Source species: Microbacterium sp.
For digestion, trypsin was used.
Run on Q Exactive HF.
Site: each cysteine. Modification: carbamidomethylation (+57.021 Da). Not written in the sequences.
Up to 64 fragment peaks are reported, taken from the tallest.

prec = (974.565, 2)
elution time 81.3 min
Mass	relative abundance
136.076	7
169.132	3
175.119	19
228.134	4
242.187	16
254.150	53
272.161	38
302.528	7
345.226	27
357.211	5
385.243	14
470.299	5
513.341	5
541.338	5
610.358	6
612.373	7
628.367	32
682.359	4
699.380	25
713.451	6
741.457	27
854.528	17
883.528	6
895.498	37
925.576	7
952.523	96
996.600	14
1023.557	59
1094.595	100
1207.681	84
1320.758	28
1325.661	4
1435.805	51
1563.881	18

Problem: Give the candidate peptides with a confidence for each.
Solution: GTLLKDIIAAGPVPAADAVR (confident)

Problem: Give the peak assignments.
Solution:
175.119	y1
242.187	LK internal
254.150	b3-H2O
272.161	b3
345.226	y3
357.211	LKD internal
385.243	b4
470.299	LLKD internal
513.341	b5
610.358	b6-H2O
628.367	b6
682.359	y7-NH3
699.380	y7
713.451	a7
741.457	b7
854.528	b8
895.498	y9
925.576	b9
952.523	y10
996.600	b10
1023.557	y11
1094.595	y12
1207.681	y13
1320.758	y14
1435.805	y15
1563.881	y16

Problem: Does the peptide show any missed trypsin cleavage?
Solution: 1 in total, after K5.

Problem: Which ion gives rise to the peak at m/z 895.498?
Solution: m/z 895.498 represents y9, namely the last 9 residues (PVPAADAVR), charge 1+.

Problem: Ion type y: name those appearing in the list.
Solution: y1, y3, y7, y9, y10, y11, y12, y13, y14, y15 and y16.

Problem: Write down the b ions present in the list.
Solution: b3, b4, b5, b6, b7, b8, b9 and b10.